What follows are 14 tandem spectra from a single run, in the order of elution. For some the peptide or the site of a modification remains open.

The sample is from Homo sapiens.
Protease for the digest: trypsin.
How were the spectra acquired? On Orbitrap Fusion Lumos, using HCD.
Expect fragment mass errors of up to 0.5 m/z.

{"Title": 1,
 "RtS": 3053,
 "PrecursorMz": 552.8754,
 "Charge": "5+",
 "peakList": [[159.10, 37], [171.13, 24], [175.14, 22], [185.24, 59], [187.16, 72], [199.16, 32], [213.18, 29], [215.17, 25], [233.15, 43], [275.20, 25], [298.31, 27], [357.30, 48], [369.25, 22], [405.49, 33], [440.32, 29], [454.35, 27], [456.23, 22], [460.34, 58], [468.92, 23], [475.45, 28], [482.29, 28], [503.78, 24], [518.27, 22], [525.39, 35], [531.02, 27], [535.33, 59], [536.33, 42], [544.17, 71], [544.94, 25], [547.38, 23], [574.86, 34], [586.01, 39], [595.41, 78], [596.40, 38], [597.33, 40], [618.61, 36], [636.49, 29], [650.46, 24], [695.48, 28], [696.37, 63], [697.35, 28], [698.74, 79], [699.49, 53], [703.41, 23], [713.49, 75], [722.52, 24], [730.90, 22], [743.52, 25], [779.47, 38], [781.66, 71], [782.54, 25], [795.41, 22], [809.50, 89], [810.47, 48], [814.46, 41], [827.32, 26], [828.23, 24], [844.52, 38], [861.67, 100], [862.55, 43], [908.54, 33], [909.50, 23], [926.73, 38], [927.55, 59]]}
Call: LVRPEVDVMC(cam)TAFHD(-h2o)NEETFLKK
Match probability: 0.45
Alternatives: LVRPEVDVMC(cam)TAFHDNEET(-h2o)FLKK [0.15]; LVRPEVDVMC(cam)TAFHDNE(-h2o)ETFLKK [0.15]; LVRPEVDVMC(cam)TAFHDNEE(-h2o)TFLKK [0.15]
Observed mass: 2759.341 Da
Identified fragments, assuming the first:
a2 or b3++: 185.24
b2: 213.18
y2: 275.20
b5++: 298.31
b3: 369.25
b7++: 405.49
y4: 535.33
y14+++: 574.86
b5: 595.41
b5 iso1: 596.40
y15+++: 618.61
y5: 636.49
y11++: 695.48
y12++: 730.90
y13++: 781.66
b7: 809.50
b7 iso1: 810.47
y14++: 861.67
b8: 908.54
b8 iso1: 909.50

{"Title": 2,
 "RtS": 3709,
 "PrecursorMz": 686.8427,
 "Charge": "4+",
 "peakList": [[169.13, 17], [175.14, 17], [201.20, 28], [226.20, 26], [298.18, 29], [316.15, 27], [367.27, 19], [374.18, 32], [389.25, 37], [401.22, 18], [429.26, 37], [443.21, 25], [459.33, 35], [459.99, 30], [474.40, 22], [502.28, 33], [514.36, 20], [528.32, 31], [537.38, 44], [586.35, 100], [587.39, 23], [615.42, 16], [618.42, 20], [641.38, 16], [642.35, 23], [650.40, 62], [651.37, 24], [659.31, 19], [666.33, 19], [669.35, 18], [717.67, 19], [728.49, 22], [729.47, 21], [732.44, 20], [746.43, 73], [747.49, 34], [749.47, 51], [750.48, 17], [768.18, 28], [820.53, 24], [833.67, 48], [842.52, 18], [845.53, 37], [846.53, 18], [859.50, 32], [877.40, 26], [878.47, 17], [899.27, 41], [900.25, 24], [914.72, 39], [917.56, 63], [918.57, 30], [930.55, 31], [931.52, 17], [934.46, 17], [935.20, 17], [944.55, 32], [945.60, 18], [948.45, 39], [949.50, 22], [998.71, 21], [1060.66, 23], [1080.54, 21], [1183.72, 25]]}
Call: YD(-h2o)KIEDMAMMTHLHEPAVLYNLK
Match probability: 0.60
Alternatives: YDKIED(-h2o)MAMMTHLHEPAVLYNLK [0.20]; YDKIE(-h2o)DMAMMTHLHEPAVLYNLK [0.10]
Observed mass: 2743.342 Da
Identified fragments, assuming the first:
b5++: 316.15
y3: 374.18
b3: 389.25
y8++: 459.33
b4: 502.28
y4: 537.38
y5: 650.40
y5 iso1: 651.37
y12++: 717.67
y6-NH3: 732.44
b6: 746.43
b6 iso1: 747.49
y6: 749.47
y6 iso1: 750.48
y13++: 768.18
y7: 820.53
y14++: 833.67
b7: 877.40
b7 iso1: 878.47
y15++: 899.27
b15++: 914.72
y8: 917.56
y8 iso1: 918.57
y16++: 934.46
b8: 948.45
b8 iso1: 949.50
b17++: 998.71
y10: 1183.72

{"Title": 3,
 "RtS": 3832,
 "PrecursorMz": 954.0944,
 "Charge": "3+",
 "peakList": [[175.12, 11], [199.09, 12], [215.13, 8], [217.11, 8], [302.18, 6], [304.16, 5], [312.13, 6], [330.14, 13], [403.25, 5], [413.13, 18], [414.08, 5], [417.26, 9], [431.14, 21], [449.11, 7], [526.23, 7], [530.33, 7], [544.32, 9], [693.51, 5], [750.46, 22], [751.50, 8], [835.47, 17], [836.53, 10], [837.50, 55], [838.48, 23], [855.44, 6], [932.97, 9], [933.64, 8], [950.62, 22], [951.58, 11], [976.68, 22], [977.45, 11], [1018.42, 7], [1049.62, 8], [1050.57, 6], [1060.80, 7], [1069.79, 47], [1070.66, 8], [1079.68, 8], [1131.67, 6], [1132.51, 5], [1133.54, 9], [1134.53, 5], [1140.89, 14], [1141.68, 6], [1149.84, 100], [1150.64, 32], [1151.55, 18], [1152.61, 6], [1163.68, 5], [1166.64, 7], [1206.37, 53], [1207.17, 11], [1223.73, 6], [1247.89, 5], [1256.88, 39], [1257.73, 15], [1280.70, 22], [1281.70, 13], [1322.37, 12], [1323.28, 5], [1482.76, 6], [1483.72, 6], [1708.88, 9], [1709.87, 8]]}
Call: ESMTLC(cam)WSRPESDGGSEISGYIIER via the M+1 peak
Match probability: 0.45
Observed mass: 2859.261 Da (M+1 peak)
Identified fragments:
y1: 175.12
b2-H2O: 199.09
b2: 217.11
y2: 304.16
b3-H2O: 330.14
y3: 417.26
b4-H2O: 431.14
b4: 449.11
y4: 530.33
b5-H2O: 544.32
y5: 693.51
y6: 750.46
y6 iso1: 751.50
y7: 837.50
y7 iso1: 838.48
y17++: 932.97
y8: 950.62
y8 iso1: 951.58
y18++: 976.68
y19++: 1069.79
y9: 1079.68
b9-H2O: 1133.54
y20++: 1149.84
y10: 1166.64
y21++: 1206.37
y11: 1223.73
y22++: 1256.88
y12: 1280.70
y12 iso1: 1281.70
y23++: 1322.37
y14: 1482.76
y14 iso1: 1483.72
y16: 1708.88
y16 iso1: 1709.87

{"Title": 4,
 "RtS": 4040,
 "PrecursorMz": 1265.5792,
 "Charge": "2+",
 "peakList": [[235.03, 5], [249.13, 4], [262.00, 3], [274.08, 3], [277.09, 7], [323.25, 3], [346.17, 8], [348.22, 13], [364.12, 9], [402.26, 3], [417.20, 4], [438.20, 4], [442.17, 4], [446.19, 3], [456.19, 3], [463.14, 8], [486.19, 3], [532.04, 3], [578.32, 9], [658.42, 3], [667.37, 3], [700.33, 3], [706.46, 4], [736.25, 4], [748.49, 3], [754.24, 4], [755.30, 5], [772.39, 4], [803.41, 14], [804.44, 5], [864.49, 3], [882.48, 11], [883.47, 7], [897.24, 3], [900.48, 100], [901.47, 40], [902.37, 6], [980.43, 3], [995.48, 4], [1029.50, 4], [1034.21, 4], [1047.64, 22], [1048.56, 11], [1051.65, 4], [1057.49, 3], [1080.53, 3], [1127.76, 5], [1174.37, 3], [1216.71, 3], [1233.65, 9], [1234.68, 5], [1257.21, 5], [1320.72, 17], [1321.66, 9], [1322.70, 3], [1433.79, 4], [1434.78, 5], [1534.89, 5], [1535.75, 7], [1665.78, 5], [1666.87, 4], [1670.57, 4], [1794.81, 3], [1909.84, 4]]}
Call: FESVSADQ(deam)MTLSWFPPKDDGGSK
Match probability: 0.40
Alternatives: FESVSADQMTLSWFPPKDDGGSK via the M+1 peak [0.25]
Observed mass: 2529.144 Da
Identified fragments, assuming the first:
a2: 249.13
y3-NH3: 274.08
b2: 277.09
b3-H2O: 346.17
y4: 348.22
b3: 364.12
y6: 578.32
y7: 706.46
b7: 736.25
y8: 803.41
y8 iso1: 804.44
y9-H2O: 882.48
y9: 900.48
y9 iso1: 901.47
y10-H2O: 1029.50
y10: 1047.64
y10 iso1: 1048.56
b10-NH3: 1080.53
y21++: 1127.76
y11-NH3: 1216.71
y11: 1233.65
y11 iso1: 1234.68
y12: 1320.72
y12 iso1: 1321.66
y13: 1433.79
y14: 1534.89
y15: 1665.78
y15 iso1: 1666.87
y16: 1794.81
y17: 1909.84

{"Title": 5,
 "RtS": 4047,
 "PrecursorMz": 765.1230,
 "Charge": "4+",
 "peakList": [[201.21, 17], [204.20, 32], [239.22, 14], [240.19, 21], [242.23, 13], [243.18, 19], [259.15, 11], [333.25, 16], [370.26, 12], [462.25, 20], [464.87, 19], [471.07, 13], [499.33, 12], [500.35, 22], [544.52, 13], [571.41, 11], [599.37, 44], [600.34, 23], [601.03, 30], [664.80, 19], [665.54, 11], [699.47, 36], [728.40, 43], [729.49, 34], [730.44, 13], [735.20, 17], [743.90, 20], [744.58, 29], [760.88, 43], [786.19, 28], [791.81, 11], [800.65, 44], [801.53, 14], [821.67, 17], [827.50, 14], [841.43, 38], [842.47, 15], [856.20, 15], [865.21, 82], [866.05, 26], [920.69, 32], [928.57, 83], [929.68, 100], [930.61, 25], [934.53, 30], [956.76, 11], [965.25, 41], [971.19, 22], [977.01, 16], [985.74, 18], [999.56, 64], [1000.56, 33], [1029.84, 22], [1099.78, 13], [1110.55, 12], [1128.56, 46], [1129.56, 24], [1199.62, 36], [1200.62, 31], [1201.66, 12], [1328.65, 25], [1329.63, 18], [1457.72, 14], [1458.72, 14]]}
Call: KQLEAEKMELQSALEEAEASLEHEEGK via the M+1 peak
Match probability: 0.70
Alternatives: KQLEAEKMELQ(deam)SALEEAEASLEHEEGK [0.15]
Observed mass: 3056.463 Da (M+1 peak)
Identified fragments, assuming the first:
y2: 204.20
b2-H2O: 239.22
b2-NH3: 240.19
y3: 333.25
b3: 370.26
y4: 462.25
y8++: 464.87
b4: 499.33
y9++: 500.35
b9++: 544.52
y5: 599.37
y5 iso1: 600.34
b10++: 601.03
y12++ or b11++: 664.80
b6: 699.47
y6: 728.40
b13++: 743.90
y14++: 786.19
b14++: 800.65
y15++: 821.67
b7: 827.50
y7: 841.43
y7 iso1: 842.47
b15-H2O++ or y16-H2O++: 856.20
b15++ or y16++: 865.21
y8: 928.57
b16++: 929.68
y25+++: 934.53
b17++: 965.25
y18++: 985.74
y9: 999.56
y9 iso1: 1000.56
b18++: 1029.84
b20-H2O++: 1099.78
y10-H2O: 1110.55
y10: 1128.56
y10 iso1: 1129.56
y11: 1199.62
y12: 1328.65
y12 iso1: 1329.63
y13: 1457.72
y13 iso1: 1458.72

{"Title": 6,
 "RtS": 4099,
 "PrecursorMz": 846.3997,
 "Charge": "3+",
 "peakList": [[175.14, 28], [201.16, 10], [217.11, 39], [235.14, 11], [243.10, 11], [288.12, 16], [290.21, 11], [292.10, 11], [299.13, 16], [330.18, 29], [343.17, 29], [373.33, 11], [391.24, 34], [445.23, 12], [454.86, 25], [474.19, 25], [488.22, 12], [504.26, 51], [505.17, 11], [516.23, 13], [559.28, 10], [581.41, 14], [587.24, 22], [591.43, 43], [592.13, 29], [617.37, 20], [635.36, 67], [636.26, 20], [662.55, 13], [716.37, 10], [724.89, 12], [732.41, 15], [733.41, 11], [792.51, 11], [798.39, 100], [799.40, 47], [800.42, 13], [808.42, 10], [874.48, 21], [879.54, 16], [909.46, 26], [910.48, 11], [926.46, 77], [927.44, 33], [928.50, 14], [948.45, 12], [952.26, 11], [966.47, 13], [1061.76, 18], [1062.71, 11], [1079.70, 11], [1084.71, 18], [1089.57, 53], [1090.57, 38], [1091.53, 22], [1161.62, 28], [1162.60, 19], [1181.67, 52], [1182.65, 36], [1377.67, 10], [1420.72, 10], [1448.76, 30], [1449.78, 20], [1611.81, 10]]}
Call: SEAPPHIFSISD(-h2o)NAYQYMLTDR
Match probability: 0.60
Alternatives: SEAPPHIFSIS(-h2o)DNAYQYMLTDR [0.25]
Observed mass: 2536.177 Da
Identified fragments, assuming the first:
y1: 175.14
b2: 217.11
b3: 288.12
y2: 290.21
y3: 391.24
y4: 504.26
y4 iso1: 505.17
y5-H2O: 617.37
y5: 635.36
y5 iso1: 636.26
b14++: 724.89
b7: 732.41
y6: 798.39
y6 iso1: 799.40
b8: 879.54
y7-NH3: 909.46
y7-NH3 iso1: 910.48
y7: 926.46
y7 iso1: 927.44
b9-H2O: 948.45
b17++: 952.26
b9: 966.47
b10: 1079.70
y8: 1089.57
y8 iso1: 1090.57
b13: 1377.67
b14: 1448.76
b14 iso1: 1449.78
b15: 1611.81

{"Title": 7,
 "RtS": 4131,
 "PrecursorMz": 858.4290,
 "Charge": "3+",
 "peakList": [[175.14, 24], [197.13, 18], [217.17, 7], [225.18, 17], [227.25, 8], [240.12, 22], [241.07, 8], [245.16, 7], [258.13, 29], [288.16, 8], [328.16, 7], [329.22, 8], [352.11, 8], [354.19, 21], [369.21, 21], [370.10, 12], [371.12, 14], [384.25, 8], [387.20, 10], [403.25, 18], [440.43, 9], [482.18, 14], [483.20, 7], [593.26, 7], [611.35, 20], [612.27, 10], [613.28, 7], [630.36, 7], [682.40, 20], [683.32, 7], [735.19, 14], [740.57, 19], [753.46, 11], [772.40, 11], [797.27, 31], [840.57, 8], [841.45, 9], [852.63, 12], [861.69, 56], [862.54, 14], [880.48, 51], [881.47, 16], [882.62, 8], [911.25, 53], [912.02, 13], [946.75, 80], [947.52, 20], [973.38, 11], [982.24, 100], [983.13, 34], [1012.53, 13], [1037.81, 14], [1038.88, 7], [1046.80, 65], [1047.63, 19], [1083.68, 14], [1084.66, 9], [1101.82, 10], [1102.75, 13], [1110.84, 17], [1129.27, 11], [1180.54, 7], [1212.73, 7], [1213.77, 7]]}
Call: E(-h2o)IEQEAAVELSQLRDPQHDLDR
Match probability: 0.35
Alternatives: EIEQE(-h2o)AAVELSQLRDPQHDLDR [0.25]; EIE(-h2o)QEAAVELSQLRDPQHDLDR [0.25]
Observed mass: 2572.265 Da
Identified fragments, assuming the first:
y1: 175.14
a2: 197.13
b2: 225.18
y5++: 328.16
b3: 354.19
y3: 403.25
b4: 482.18
b5-H2O: 593.26
b5: 611.35
b5 iso1: 612.27
b6: 682.40
b6 iso1: 683.32
y12++: 740.57
b7: 753.46
y13++: 797.27
y14++: 861.69
y7: 880.48
y7 iso1: 881.47
y15++: 911.25
y16++: 946.75
y17++: 982.24
y18++: 1046.80
y19-H2O++: 1101.82
y19++: 1110.84

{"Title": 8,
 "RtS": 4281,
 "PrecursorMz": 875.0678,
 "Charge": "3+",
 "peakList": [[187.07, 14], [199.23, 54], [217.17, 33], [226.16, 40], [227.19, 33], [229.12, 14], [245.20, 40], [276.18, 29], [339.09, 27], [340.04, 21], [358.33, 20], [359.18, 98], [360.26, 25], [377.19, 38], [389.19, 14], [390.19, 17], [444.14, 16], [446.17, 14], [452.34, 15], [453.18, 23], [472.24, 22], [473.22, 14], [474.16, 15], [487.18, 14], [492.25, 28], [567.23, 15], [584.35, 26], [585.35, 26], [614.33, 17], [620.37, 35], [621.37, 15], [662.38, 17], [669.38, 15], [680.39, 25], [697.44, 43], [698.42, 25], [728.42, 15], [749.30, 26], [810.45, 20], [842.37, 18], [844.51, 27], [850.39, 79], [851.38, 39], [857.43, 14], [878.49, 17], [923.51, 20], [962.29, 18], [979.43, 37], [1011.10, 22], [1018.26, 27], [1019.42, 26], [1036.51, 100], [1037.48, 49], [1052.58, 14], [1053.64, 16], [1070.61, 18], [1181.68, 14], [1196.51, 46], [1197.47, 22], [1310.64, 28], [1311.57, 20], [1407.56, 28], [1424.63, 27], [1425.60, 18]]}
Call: LLPFNPQLFQNN(deam)C(cam)GETEQDTEK
Match probability: 0.40
Alternatives: LLPFNPQLFQN(deam)NC(cam)GETEQDTEK [0.25]; LLPFNPQLFQ(deam)NNC(cam)GETEQDTEK [0.15]; LLPFNPQLFQNNC(cam)GETEQDTEK via the M+1 peak [0.15]
Observed mass: 2622.182 Da
Identified fragments, assuming the first:
a2: 199.23
y2: 276.18
y3-H2O: 359.18
y3-H2O iso1: 360.26
y3: 377.19
y4-H2O: 474.16
y4: 492.25
y5: 620.37
y5 iso1: 621.37
y6: 749.30
b7: 810.45
y7: 850.39
y7 iso1: 851.38
b15-H2O++: 878.49
b8: 923.51
y8: 979.43
y17-H2O++: 1011.10
y9: 1036.51
y9 iso1: 1037.48
b9-H2O: 1052.58
b9-NH3: 1053.64
b9: 1070.61
b10-NH3: 1181.68
y10: 1196.51
y10 iso1: 1197.47
y12-H2O: 1407.56

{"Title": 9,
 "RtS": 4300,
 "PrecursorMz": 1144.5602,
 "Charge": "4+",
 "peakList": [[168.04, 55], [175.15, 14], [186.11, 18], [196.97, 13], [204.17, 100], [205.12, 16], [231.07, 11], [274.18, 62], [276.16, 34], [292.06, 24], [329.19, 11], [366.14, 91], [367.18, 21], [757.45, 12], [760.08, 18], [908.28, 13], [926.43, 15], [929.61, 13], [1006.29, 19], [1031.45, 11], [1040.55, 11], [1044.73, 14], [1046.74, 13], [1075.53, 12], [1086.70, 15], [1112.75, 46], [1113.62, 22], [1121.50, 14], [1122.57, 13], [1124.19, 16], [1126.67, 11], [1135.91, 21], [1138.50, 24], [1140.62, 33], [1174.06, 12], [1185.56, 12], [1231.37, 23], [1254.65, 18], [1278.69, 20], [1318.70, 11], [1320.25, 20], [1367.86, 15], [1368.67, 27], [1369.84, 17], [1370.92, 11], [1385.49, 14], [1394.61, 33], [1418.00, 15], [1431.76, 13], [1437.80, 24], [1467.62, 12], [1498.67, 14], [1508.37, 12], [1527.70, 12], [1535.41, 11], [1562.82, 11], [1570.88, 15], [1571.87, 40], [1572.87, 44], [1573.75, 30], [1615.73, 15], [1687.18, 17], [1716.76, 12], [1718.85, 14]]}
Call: KHEAFESDLAAHQDRVEQIAAIAQELNELDYHDAVNVNDR via the M+1 peak
Match probability: 0.40
Alternatives: KHEAFESDLAAHQDRVEQIAAIAQELNELDYHDAVN(deam)VNDR [0.25]; KHEAFESDLAAHQDRVEQIAAIAQELNELDYHDAVNVN(deam)DR [0.10]
Observed mass: 4574.212 Da (M+1 peak)
Identified fragments, assuming the first:
y1: 175.15
b8-H2O: 926.43
b9-NH3: 1040.55
b18++: 1046.74
b29+++: 1086.70
b20++: 1138.50
b21++: 1174.06
y21++ or y10-NH3: 1185.56
b12-H2O: 1318.70
b35+++: 1320.25
b25++: 1394.61
b39+++: 1467.62
y26++: 1498.67
b27++: 1508.37
b28++: 1572.87
b30++: 1687.18
b15-NH3: 1718.85

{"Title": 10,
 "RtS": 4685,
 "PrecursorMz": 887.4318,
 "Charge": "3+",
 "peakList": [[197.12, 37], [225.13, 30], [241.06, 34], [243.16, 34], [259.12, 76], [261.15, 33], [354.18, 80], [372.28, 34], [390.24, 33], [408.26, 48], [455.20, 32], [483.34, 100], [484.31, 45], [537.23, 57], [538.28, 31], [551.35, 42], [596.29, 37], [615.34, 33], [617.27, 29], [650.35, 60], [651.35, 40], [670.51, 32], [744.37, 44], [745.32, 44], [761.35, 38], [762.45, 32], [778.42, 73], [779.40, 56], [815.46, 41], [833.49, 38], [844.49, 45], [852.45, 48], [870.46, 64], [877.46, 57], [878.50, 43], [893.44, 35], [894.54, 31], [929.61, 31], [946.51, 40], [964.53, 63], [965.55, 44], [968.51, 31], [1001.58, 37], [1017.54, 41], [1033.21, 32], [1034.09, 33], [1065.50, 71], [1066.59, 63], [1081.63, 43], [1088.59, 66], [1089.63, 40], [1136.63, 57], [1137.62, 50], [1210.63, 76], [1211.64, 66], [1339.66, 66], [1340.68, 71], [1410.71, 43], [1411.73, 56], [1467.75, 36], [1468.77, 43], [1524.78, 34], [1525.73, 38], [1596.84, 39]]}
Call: ELEE(-h2o)ISERLEEAGGATSVQIEM(ox)NK
Match probability: 0.65
Alternatives: ELE(-h2o)EISERLEEAGGATSVQIEM(ox)NK [0.10]
Observed mass: 2659.274 Da
Identified fragments, assuming the first:
b2-H2O: 225.13
b2: 243.16
y2: 261.15
b3-H2O: 354.18
b3: 372.28
y3-H2O: 390.24
y3: 408.26
b4: 483.34
y4: 537.23
b5: 596.29
y17+++ or y12-NH3++: 617.27
y5: 650.35
b11++: 670.51
y6: 778.42
y23+++: 844.49
y7: 877.46
y8: 964.53
y8 iso1: 965.55
b8: 968.51
y19++: 1033.21
y9: 1065.50
b9: 1081.63
y10: 1136.63
y10 iso1: 1137.62
b10: 1210.63
b10 iso1: 1211.64
b11: 1339.66
b12: 1410.71
b13: 1467.75
b14: 1524.78
b14 iso1: 1525.73

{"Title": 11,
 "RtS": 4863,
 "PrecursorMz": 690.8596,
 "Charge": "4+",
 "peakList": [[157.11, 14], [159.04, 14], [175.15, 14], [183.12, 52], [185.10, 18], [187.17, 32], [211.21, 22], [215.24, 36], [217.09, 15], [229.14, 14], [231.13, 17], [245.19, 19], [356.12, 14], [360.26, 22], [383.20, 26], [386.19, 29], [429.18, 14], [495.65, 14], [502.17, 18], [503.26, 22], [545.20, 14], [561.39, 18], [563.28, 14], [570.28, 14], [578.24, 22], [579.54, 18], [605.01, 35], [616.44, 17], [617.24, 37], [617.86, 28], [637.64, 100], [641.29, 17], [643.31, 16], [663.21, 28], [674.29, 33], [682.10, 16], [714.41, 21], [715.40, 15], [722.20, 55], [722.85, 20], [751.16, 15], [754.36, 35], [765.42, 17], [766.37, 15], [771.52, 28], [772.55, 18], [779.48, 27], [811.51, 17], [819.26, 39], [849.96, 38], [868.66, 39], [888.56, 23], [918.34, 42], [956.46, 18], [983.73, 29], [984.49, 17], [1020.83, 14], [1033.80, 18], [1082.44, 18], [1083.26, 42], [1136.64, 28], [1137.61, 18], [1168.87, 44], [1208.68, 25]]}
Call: LTPIGDPTMVVEWLHDGKPLEAAN(deam)R
Match probability: 0.75
Observed mass: 2759.409 Da
Identified fragments:
imm(W): 159.04
y1: 175.15
a2: 187.17
b2: 215.24
y5: 561.39
y15+++ or b6-H2O: 579.54
y11++: 605.01
y6: 674.29
y19+++: 722.20
y13++: 754.36
y7: 771.52
y7 iso1: 772.55
y14++: 819.26
y15++: 868.66
y16++: 918.34
y9: 956.46
y17++: 983.73
y21++: 1168.87
y11: 1208.68

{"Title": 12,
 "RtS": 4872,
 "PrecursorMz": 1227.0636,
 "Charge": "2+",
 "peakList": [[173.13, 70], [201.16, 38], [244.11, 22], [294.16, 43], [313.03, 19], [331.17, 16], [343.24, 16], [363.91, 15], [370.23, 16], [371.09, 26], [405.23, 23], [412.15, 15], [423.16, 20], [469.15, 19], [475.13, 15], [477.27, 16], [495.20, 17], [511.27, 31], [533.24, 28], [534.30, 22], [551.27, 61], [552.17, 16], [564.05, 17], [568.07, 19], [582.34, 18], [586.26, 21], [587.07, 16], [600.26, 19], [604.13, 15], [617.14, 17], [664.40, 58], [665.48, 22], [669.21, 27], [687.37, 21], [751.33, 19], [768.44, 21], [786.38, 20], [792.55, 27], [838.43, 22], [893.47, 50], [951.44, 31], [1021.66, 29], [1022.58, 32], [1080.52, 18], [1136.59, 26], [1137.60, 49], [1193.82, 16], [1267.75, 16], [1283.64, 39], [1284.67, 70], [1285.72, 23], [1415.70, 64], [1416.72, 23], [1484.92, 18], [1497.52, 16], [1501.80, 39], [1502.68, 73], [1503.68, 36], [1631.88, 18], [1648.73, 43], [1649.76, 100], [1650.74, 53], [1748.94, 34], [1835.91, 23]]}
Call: TVEGGSSSVFSMFDQ(deam)TQIQEFK
Match probability: 0.95
Formula: C107H161N25O39S; Calculated monoisotopic mass: 2452.1104 Da; Error: +0.9 ppm; Observed mass: 2452.113 Da; Order not shown by the fragments: T1-V2, E3-S7, F21-K22
Identified fragments:
a2: 173.13
b2: 201.16
y2: 294.16
b4-NH3: 370.23
y3-H2O: 405.23
y3: 423.16
y4-H2O: 533.24
y4: 551.27
y4 iso1: 552.17
b7-H2O: 600.26
y5: 664.40
y5 iso1: 665.48
b8-H2O: 687.37
b9-H2O: 786.38
y6: 792.55
y7: 893.47
b10: 951.44
y8: 1022.58
y9: 1137.60
y10: 1284.67
y10 iso1: 1285.72
y11: 1415.70
y11 iso1: 1416.72
y12: 1502.68
y12 iso1: 1503.68
y13: 1649.76
y13 iso1: 1650.74
y14: 1748.94
y15: 1835.91

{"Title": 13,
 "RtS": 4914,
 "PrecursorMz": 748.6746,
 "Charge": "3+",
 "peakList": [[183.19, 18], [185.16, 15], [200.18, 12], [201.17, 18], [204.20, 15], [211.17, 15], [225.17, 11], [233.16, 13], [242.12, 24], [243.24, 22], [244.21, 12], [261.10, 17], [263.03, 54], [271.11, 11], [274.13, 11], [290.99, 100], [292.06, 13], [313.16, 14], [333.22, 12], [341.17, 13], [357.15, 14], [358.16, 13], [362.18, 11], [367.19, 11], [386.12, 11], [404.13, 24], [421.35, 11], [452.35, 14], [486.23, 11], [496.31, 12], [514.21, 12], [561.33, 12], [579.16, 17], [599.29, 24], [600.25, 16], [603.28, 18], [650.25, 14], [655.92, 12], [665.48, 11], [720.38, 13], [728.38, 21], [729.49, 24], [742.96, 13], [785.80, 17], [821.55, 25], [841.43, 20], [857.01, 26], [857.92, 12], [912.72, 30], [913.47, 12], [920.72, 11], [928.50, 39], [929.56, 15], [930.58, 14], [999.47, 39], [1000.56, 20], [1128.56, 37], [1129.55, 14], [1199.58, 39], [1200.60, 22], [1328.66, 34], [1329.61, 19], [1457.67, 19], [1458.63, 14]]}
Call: unidentified
Observed mass: 2243.002 Da

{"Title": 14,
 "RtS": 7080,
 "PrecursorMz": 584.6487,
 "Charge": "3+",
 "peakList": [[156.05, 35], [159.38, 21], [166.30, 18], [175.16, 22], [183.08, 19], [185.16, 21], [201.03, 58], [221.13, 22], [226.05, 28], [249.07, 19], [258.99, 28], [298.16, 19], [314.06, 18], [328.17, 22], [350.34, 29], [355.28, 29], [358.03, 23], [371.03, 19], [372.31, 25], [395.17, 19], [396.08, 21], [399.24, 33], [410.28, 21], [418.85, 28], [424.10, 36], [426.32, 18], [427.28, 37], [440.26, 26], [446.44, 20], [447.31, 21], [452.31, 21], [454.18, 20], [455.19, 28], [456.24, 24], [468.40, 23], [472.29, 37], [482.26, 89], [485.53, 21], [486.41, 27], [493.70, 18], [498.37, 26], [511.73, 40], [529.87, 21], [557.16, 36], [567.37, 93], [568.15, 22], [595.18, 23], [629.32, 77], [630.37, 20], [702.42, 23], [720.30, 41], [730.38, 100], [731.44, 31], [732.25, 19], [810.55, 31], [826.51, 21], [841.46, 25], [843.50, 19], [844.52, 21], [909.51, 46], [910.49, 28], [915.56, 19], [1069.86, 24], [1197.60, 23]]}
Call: CPLLKPWALTFSYGR
Match probability: 0.99
Formula: C84H126N20O19S; Calculated monoisotopic mass: 1750.9229 Da; Error: +0.8 ppm; Observed mass: 1750.924 Da; Order not shown by the fragments: C1-P2, P6-A8, Y13-G14
Identified fragments:
y1: 175.16
b2-H2O: 183.08
b2: 201.03
b3: 314.06
y3: 395.17
a4: 399.24
b4: 427.28
b8-H2O++: 446.44
b8++: 455.19
y4: 482.26
b9++: 511.73
y5: 629.32
y5 iso1: 630.37
y12++: 720.30
y6: 730.38
y6 iso1: 731.44
y7: 843.50
b8: 909.51
b8 iso1: 910.49
y10: 1197.60